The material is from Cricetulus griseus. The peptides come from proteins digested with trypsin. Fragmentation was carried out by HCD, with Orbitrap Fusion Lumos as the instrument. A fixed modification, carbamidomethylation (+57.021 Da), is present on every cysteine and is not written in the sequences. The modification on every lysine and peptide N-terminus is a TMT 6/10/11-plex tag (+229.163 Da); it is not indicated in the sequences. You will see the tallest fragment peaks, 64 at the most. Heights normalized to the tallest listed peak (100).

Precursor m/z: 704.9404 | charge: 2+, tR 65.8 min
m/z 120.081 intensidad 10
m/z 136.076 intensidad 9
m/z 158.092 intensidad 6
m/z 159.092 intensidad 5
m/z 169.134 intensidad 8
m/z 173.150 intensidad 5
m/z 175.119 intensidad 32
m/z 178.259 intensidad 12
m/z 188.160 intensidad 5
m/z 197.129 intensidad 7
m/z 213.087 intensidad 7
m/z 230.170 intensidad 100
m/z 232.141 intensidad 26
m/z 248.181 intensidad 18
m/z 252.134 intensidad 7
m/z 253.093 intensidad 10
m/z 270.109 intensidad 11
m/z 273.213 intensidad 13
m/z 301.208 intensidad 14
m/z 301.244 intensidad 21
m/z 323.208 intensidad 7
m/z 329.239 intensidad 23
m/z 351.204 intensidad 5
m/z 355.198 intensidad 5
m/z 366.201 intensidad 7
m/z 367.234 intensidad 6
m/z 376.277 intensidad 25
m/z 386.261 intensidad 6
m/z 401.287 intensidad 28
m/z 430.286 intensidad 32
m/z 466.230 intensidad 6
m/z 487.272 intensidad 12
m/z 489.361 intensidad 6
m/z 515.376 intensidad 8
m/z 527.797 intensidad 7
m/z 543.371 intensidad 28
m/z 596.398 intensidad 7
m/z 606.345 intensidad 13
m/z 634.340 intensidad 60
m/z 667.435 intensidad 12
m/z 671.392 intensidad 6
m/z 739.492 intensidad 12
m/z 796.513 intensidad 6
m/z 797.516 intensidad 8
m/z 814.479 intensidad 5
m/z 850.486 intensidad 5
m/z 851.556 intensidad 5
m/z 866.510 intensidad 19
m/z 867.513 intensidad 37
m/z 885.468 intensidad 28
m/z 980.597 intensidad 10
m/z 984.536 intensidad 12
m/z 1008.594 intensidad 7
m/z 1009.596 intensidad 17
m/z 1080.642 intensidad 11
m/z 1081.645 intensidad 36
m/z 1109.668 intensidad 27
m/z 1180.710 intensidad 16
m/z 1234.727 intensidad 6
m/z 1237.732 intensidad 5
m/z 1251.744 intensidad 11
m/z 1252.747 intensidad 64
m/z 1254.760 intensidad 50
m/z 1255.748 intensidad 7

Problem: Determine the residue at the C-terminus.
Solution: It is arginine (R).

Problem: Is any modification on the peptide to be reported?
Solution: No, nothing to report.

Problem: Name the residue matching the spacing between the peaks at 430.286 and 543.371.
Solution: The two peaks differ by 113.085; this matches leucine or isoleucine (L/I), residue mass 113.084.

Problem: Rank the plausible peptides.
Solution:
1) VTLPVGPDILR (99%)

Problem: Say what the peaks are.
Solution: [(230.170, "whole tag"), (175.119, "y1"), (430.286, "b2"), (401.287, "y3"), (543.371, "b3"), (329.239, "b1"), (301.244, "a1"), (866.510, "y8"), (739.492, "b5"), (270.109, "int GPD"), (1080.642, "y10"), (980.597, "a8"), (515.376, "a3"), (1008.594, "b8"), (466.230, "int PVGPD"), (367.234, "int LPVG"), (796.513, "b6"), (158.092, "y1-NH3"), (351.204, "int PVGP")]

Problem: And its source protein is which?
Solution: Myelin and lymphocyte protein-like isoform 1 (H671_21744, A0A061HUF6), residues 23 to 33; it is shared, with other genes numbering 1.

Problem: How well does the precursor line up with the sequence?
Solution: m/z (calc) = 704.9399; error = +0.7 ppm.

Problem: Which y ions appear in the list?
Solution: y1, y3, y8 and y10.